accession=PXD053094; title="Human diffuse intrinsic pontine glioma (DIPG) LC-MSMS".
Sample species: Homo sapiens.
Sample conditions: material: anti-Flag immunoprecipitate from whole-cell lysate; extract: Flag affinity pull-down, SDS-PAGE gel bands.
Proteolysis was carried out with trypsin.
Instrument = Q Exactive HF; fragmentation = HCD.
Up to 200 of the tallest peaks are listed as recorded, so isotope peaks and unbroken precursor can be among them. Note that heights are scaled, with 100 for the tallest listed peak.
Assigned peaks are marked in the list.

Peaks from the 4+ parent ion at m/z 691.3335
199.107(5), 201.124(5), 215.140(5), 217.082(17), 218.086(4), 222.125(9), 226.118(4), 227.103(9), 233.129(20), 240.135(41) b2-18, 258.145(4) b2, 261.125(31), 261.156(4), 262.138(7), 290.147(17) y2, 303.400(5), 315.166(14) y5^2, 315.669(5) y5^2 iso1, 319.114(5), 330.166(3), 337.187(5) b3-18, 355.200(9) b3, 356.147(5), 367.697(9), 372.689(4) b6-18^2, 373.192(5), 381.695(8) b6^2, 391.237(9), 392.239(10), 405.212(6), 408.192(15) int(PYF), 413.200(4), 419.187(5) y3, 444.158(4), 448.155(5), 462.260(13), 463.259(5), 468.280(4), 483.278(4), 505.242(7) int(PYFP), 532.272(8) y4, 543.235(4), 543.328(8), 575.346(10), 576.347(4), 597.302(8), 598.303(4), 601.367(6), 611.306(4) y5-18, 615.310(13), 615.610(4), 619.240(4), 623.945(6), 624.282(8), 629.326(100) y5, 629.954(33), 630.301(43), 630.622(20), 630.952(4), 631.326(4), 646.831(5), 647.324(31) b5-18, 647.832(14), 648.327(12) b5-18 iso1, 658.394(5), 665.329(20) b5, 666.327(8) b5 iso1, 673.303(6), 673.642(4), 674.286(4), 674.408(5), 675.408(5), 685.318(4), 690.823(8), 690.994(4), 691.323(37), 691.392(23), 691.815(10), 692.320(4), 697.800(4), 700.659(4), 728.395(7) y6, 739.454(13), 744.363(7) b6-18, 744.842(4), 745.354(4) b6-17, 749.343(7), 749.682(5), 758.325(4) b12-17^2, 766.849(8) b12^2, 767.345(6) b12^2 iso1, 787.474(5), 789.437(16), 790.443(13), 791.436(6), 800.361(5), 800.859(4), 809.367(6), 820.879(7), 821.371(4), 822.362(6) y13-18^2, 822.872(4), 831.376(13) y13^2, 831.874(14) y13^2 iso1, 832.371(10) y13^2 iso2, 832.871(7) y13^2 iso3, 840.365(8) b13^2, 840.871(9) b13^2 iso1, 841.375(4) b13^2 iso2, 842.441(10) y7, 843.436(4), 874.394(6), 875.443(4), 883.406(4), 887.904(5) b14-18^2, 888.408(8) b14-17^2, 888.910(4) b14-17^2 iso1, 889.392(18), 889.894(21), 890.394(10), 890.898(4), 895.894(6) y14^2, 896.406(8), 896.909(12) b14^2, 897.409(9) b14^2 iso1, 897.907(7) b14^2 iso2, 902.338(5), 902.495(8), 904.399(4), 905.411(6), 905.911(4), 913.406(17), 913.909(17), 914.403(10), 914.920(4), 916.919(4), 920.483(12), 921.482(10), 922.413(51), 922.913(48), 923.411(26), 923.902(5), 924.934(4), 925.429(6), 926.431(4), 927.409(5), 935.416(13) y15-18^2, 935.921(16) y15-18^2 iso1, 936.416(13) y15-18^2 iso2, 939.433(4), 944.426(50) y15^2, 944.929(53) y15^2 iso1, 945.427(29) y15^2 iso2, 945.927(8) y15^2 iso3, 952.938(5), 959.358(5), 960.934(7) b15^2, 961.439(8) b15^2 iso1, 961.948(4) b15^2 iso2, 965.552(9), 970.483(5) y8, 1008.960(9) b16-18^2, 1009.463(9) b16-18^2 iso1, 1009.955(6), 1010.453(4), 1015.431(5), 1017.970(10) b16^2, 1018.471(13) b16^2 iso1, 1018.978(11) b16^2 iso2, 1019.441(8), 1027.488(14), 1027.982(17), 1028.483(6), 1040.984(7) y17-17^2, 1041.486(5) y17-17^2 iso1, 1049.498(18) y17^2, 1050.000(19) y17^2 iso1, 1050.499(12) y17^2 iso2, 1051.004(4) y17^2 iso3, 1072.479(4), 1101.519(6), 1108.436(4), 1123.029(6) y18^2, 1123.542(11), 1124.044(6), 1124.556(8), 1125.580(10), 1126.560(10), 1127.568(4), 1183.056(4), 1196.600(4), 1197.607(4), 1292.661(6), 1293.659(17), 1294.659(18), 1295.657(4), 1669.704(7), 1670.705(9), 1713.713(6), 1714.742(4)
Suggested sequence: EKPYFPIPEEYTFIQNVPLEDR and a calcium ion in place of two protons (+37.947 Da), position not fixed by the fragments (90%)
Protein: Heterogeneous nuclear ribonucleoprotein U (HNRNPU, Q00839); Measured neutral mass: 2761.305 Da